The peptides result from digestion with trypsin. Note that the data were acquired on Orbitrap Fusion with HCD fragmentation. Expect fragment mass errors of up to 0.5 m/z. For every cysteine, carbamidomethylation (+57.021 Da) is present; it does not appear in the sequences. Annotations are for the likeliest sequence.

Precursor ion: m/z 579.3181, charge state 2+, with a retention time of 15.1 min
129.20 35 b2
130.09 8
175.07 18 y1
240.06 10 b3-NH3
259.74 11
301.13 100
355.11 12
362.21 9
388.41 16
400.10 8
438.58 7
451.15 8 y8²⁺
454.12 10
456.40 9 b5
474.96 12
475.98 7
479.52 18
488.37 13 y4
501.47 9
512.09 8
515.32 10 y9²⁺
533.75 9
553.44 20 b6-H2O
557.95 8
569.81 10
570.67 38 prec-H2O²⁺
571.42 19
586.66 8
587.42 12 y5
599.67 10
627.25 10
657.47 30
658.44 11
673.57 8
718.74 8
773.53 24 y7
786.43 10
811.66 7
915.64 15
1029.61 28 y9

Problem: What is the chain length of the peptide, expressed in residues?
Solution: A total of 11 residues.

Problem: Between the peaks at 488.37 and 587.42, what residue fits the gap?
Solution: With a residue mass of 99.07, valine (V) matches the gap of 99.05.

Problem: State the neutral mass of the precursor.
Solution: 1156.622 Da, i.e. (m/z − 1.00728) × 2.

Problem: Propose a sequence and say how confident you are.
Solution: AGQKADVAEIR
P(correct): 0.99

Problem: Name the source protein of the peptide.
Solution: Protein-export membrane protein SecF (secF, A0A1S1PA29), residues 60 to 70.

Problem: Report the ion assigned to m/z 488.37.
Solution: The peak at m/z 488.37 is y4: the last 4 residues (AEIR), charge 1+.

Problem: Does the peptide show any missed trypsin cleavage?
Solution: Missed cleavages: 1; C-terminal to K4.